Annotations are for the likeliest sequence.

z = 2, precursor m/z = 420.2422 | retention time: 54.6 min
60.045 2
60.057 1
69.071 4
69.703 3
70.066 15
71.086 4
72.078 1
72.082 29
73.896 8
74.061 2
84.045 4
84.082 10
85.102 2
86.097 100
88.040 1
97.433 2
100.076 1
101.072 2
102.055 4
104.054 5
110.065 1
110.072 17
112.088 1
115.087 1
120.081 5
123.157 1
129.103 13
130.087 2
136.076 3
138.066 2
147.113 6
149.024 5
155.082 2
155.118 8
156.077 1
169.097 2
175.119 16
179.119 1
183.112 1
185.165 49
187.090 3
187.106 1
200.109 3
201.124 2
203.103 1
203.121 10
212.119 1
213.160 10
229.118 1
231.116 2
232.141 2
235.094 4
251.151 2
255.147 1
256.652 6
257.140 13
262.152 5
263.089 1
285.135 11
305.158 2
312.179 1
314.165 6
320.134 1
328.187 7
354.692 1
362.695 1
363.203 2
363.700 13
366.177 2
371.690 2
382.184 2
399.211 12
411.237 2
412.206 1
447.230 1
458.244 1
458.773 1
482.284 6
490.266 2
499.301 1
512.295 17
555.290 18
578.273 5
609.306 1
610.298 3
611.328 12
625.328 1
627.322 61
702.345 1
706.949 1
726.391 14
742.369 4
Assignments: 175.12 (y1 +R); 262.15 (y2 +S); 399.21 (y3 +H); 512.30 (y4 +L); 256.65 (y4²⁺); 627.32 (y5 +D); 314.17 (y5²⁺); 726.39 (y6 +V); 363.70 (y6²⁺); 213.16 (b2 +IV); 328.19 (b3 +D); 382.18 (y3-NH3); 609.31 (y5-H2O); 610.30 (y5-NH3); 305.16 (y5-H2O²⁺); 354.69 (y6-H2O²⁺); 185.17 (a2); 411.24 (prec-H2O²⁺); 201.12 (internal-DL-CO); 229.12 (internal-DL); 251.15 (internal-LH); 366.18 (internal-DLH); 60.05 (immonium S); 72.08 (immonium V); 86.10 (immonium L/I); 88.04 (immonium D); 110.07 (immonium H); 112.09 (immonium R-NH3)
Candidate: IVDLHSR
Conf.: 99%
Other contenders: none
Molecular formula: C36H62N12O11; Theoretical neutral mass: 838.4661 Da; Precursor mass error: +4.5 ppm; Matched intensity: 62%; Backbone bonds with an ion: 6 of 6; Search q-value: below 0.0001; Source protein: DNA replication licensing factor MCM6 (Mcm6, P97311); Neutral mass: 838.470 Da

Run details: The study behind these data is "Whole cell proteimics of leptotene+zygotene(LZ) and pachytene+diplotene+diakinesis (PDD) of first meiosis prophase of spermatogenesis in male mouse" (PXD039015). The sample was prepared from Mus musculus. The study asks how L-2-hydroxyglutarate made by the testis-specific lactate dehydrogenase C affects centromeres and heterochromatin during male meiosis. This dataset compares whole-cell proteomes of FACS-sorted leptotene/zygotene cells with pachytene/diplotene/diakinesis germ cells from reporter mouse testes, with five to six replicates per stage. enzyme=trypsin. The mass spectrometer used was Q Exactive Plus, with HCD as the fragmentation method.